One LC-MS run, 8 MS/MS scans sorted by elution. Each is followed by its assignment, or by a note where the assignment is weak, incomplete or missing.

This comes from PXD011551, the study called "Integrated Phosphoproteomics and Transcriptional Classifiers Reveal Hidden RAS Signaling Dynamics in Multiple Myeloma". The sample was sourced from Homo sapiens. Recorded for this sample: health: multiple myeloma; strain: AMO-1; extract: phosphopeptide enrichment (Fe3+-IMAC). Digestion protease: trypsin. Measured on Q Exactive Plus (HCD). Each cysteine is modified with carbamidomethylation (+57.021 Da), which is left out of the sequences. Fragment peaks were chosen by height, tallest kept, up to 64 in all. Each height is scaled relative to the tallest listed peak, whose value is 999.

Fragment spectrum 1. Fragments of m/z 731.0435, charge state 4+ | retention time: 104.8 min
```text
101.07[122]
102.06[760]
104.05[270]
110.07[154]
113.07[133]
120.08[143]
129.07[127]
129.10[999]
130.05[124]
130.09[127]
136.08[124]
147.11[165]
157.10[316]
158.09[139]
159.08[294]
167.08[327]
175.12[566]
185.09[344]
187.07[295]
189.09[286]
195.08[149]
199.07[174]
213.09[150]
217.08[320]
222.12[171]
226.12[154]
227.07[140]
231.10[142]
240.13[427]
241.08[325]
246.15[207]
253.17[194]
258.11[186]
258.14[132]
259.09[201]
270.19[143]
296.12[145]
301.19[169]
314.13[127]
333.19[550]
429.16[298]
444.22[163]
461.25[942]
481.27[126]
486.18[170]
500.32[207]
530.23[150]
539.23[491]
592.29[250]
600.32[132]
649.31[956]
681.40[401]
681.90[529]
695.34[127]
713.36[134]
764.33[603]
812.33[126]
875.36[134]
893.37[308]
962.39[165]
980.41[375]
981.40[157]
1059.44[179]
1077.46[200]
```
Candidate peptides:
1. EKLQEEGGGSDEEETGS(ph)PSEDGMQSAR picked at isotope +2 | tentative
2. EKLQEEGGGS(ph)DEEETGSPSEDGMQSAR picked at isotope +2 | speculative
3. EKLQEEGGGSDEEET(ph)GSPSEDGMQSAR picked at isotope +2 | speculative
Positional isomers that this scan does not fully resolve.
Peak labels (best match):
175.12  y1+
246.15  y2+
333.19  y3+
461.25  y4+
592.29  y5+
649.31  y6+
764.33  y7+
893.37  y8+
980.41  y9+
1077.46  y10+
539.23  y10++
258.14  b2+
158.09  y1-NH3+
444.22  y4-NH3+
222.12  y4-H2O++
875.36  y8-H2O+
962.39  y9-H2O+
1059.44  y10-H2O+
530.23  y10-H2O++
240.13  b2-H2O+
481.27  b4-H2O+
102.06  a1+
157.10  int(PS-CO)
159.08  int(TG)
167.08  int(PS-H2O)
185.09  int(PS)
187.07  int(EG)
189.09  int(SE-CO)
199.07  int(SE-H2O)
213.09  int(ET-H2O)
217.08  int(SE)
231.10  int(ET)
241.08  int(EE-H2O)
258.11  int(QE)
259.09  int(EE)
296.12  int(PSE-H2O)
314.13  int(PSE)
429.16  int(PSED)
486.18  int(PSEDG)
101.07  imm. Q
104.05  imm. M

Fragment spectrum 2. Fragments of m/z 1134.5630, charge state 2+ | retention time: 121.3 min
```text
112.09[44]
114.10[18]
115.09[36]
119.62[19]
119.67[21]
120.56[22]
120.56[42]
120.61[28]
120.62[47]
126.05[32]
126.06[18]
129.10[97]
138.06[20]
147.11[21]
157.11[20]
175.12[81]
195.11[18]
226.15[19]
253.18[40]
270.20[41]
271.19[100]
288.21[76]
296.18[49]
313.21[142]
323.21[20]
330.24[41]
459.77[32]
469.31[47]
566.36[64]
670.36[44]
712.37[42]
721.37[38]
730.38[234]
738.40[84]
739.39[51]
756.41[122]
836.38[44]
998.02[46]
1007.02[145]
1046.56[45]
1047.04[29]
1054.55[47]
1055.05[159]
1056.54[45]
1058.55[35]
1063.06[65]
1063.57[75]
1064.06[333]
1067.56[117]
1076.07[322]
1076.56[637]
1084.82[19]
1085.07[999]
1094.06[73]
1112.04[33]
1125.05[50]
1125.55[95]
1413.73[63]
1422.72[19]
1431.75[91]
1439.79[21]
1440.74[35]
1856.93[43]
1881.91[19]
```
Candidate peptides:
1. RRSIQDLTVTGT(ph)EPGQVSSR picked at isotope +1 | speculative
2. RRS(ph)IQDLTVTGTEPGQVSSR picked at isotope +1 | speculative
3. RRSIQDLTVT(ph)GTEPGQVSSR picked at isotope +1 | speculative
4. RRSIQDLT(ph)VTGTEPGQVSSR picked at isotope +1 | speculative
Positional isomers that this scan does not fully resolve.
Peak labels (best match):
175.12  y1+
730.38  y7+
313.21  b2+
756.41  b6+
157.11  y1-H2O+
712.37  y7-H2O+
1413.73  y14-H3PO4+
1856.93  y18-H3PO4+
1007.02  y19-H3PO4++
296.18  b2-NH3+
738.40  b6-H2O+
739.39  b6-NH3+
1439.79  b13-H3PO4+
998.02  b19-H3PO4++
1085.07  prec-H3PO4++
1125.05  prec-H2O++
1125.55  prec-NH3++
112.09  imm. R-NH3

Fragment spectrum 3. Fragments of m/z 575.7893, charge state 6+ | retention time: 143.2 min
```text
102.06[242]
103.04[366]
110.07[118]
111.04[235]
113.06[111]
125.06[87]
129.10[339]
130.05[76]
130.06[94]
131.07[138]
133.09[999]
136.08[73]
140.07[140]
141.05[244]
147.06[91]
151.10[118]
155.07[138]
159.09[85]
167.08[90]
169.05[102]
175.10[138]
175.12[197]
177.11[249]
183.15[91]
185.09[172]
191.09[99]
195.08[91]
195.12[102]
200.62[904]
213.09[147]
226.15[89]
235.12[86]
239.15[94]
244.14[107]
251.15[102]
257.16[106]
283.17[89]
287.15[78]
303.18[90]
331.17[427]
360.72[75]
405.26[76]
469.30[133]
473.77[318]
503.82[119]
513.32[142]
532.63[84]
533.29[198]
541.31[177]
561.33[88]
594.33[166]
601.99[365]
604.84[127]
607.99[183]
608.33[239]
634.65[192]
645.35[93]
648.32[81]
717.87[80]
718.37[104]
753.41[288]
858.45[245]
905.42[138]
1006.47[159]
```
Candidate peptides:
1. SRSPITTNHRPS(ph)PDPEQRPLRSPLDNMIR picked at isotope +2 | speculative
2. SRSPITTN(deam)HRPSPDPEQRPLRS(ph)PLDNMIR picked at isotope +1 | speculative
3. SRSPIT(ph)TNHRPSPDPEQRPLRSPLDNMIR picked at isotope +2 | speculative
4. SRSPITTNHRPSPDPEQRPLRS(ph)PLDNMIR picked at isotope +2 | speculative
Peak labels (best match):
175.12  y1+
533.29  y4+
648.32  y5+
858.45  y7+
532.63  y13+++
607.99  y15+++
244.14  b2+
331.17  b3+
541.31  b5+
303.18  a3+
513.32  a5+
102.06  imm. E
110.07  imm. H
608.33  y15+++ isotope

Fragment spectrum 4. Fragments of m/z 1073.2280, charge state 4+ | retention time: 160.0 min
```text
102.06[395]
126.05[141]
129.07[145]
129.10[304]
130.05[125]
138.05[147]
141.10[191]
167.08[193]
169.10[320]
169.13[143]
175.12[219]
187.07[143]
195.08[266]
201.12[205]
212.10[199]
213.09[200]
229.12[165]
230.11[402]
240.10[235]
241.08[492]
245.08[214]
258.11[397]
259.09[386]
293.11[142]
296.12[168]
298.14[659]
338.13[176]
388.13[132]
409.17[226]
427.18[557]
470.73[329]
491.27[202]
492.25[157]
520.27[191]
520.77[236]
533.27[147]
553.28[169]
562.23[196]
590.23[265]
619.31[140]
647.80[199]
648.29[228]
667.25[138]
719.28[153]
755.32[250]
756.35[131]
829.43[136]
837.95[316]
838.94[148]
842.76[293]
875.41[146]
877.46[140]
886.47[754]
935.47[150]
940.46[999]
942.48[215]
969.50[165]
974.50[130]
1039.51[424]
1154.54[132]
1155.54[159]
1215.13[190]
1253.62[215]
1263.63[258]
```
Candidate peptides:
1. QEPAEEYETPES(ph)PVPPARS(ph)PS(ph)PPPKVVDVPSHASQSAR | tentative
2. QEPAEEYET(ph)PESPVPPARS(ph)PS(ph)PPPKVVDVPSHASQSAR | speculative
3. QEPAEEY(ph)ETPESPVPPARS(ph)PS(ph)PPPKVVDVPSHASQSAR | speculative
Positional isomers that this scan does not fully resolve.
Peak labels (best match):
175.12  y1+
619.31  y6+
940.46  y9+
470.73  y9++
520.27  y10++
1154.54  y11+
1253.62  y12+
837.95  y16++
886.47  y17++
875.41  y24+++
258.11  b2+
829.43  y16-NH3++
877.46  y17-H2O++
969.50  y19-H3PO4++
1263.63  y24-H3PO4++
240.10  b2-H2O+
241.08  b2-NH3+
338.13  b3-NH3+
409.17  b4-NH3+
667.25  b6-NH3+
230.11  a2+
141.10  int(PA-CO)
169.10  int(PA)
259.09  int(EE)
293.11  int(EY)
298.14  int(EPA)
427.18  int(EPAE)
719.28  int(PAEEYE)
102.06  imm. E
520.77  y10++ isotope
1155.54  y11+ isotope

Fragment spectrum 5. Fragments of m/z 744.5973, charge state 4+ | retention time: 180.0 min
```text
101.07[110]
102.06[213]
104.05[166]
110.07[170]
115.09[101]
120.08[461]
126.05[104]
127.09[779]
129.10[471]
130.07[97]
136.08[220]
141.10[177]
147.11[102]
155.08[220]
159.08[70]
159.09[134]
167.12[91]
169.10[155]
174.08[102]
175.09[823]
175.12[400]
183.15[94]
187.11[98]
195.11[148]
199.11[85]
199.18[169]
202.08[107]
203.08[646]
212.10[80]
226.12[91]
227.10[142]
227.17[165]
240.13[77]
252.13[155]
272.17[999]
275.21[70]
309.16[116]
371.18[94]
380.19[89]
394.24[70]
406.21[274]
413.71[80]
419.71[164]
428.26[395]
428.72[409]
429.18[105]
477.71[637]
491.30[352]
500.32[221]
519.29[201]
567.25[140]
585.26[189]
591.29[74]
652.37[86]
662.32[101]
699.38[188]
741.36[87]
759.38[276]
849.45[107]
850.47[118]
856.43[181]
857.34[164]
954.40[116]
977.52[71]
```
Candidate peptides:
1. MKETIQGTGSWGPEPPGPGIPPAYSS(ph)PR picked at isotope +1 | speculative
2. MKETIQGTGSWGPEPPGPGIPPAYS(ph)SPR picked at isotope +1 | speculative
Positional isomers that this scan does not fully resolve.
Peak labels (best match):
175.12  y1+
272.17  y2+
857.34  y7+
429.18  y7++
954.40  y8+
477.71  y8++
591.29  y5-H3PO4+
662.32  y6-H3PO4+
759.38  y7-H3PO4+
380.19  y7-H3PO4++
856.43  y8-H3PO4+
428.72  y8-H3PO4++
212.10  int(GPG)
252.13  int(PPG)
309.16  int(PGPG)
406.21  int(PPGPG)
519.29  int(PPGPGI)
101.07  imm. Q
102.06  imm. E
104.05  imm. M
136.08  imm. Y
159.09  imm. W

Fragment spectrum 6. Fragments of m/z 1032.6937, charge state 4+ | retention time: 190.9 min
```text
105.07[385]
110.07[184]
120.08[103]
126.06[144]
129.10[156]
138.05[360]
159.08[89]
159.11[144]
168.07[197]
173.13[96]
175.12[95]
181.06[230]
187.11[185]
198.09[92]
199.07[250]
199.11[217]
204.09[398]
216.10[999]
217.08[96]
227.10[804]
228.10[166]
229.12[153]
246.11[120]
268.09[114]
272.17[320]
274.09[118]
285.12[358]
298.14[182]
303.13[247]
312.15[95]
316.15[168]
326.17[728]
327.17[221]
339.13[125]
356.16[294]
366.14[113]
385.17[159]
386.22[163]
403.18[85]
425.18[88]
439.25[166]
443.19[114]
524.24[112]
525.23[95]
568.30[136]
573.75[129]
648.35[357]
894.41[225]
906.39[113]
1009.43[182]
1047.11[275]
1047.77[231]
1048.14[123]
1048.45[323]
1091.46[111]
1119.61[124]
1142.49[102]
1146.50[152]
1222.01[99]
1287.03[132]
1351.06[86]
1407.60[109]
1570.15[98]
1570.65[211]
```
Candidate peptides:
1. SQSASVESIPEVLEECTSPADHS(ph)DSASVHDMDYVNPR picked at isotope +2 | speculative
2. SQSASVESIPEVLEECTSPADHSDS(ph)ASVHDMDYVNPR picked at isotope +2 | speculative
3. SQSASVESIPEVLEECTSPADHSDSAS(ph)VHDMDYVNPR picked at isotope +2 | speculative
Positional isomers that this scan does not fully resolve.
Peak labels (best match):
175.12  y1+
272.17  y2+
386.22  y3+
648.35  y5+
894.41  y7+
1009.43  y8+
1146.50  y9+
573.75  y9++
1570.65  y27++
216.10  b2+
303.13  b3+
906.39  y16-H3PO4++
1091.46  y20-H3PO4++
1222.01  y22-H3PO4++
1351.06  y24-H3PO4++
1407.60  y25-H3PO4++
198.09  b2-H2O+
199.07  b2-NH3+
285.12  b3-H2O+
356.16  b4-H2O+
443.19  b5-H2O+
228.10  int(SAS-H2O)
246.11  int(SAS)
298.14  int(SVE-H2O)
316.15  int(SVE)
326.17  int(PEV)
403.18  int(SVES)
439.25  int(IPEV)
568.30  int(PEVLE)
110.07  imm. H

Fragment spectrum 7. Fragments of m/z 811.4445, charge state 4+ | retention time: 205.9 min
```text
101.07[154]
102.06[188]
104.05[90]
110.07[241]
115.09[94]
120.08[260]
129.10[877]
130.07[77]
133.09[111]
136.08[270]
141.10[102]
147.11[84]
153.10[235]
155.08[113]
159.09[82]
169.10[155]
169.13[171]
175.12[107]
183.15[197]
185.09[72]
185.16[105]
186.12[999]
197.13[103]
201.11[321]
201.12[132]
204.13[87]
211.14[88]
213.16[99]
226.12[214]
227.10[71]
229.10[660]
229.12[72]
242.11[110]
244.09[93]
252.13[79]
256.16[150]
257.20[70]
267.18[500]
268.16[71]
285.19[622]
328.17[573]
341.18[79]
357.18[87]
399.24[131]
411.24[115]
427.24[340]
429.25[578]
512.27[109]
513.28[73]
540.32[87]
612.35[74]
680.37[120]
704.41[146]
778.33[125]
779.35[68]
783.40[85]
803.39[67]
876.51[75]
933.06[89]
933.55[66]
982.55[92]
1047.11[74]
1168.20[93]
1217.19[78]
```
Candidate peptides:
1. GKVPMVVLQDILAVRPPQIKS(ph)LPAT(ph)PQGK picked at isotope +2 | good
Peak labels:
147.11  y1+
204.13  y2+
429.25  y4+
186.12  b2+
285.19  b3+
513.28  b5+
612.35  b6+
129.10  y1-H2O+
411.24  y4-H2O+
680.37  y7-H3PO4+
169.10  b2-NH3+
267.18  b3-H2O+
268.16  b3-NH3+
257.20  a3+
328.17  int(VPM)
357.18  int(LQD)
427.24  int(VPMV)
540.32  int(PMVVL)
101.07  imm. Q
104.05  imm. M

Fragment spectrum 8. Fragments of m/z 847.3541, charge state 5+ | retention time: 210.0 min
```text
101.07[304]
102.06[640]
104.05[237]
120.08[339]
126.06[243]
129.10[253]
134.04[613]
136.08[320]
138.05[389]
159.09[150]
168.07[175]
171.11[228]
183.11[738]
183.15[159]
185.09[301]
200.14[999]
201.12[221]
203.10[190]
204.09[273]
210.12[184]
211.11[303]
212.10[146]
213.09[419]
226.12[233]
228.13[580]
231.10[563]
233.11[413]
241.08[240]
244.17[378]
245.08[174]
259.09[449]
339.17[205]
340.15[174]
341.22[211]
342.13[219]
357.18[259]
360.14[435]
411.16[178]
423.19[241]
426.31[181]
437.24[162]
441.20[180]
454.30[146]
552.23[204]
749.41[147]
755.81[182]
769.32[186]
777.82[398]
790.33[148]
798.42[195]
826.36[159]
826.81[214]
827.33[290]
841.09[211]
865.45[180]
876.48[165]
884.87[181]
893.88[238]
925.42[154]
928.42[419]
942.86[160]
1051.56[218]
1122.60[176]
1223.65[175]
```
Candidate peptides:
1. LGLGIDEDDPTADDTSAAVTEEMPPLEGDDDTS(ph)RMEEVD picked at isotope +2 | tentative
2. LGLGIDEDDPTADDTSAAVTEEMPPLEGDDDT(ph)SRMEEVD picked at isotope +2 | speculative
Positional isomers that this scan does not fully resolve.
Peak labels (best match):
134.04  y1+
233.11  y2+
942.86  y16++
171.11  b2+
341.22  b4+
454.30  b5+
928.42  b9+
893.88  y16-H3PO4++
426.31  a5+
102.06  imm. E
104.05  imm. M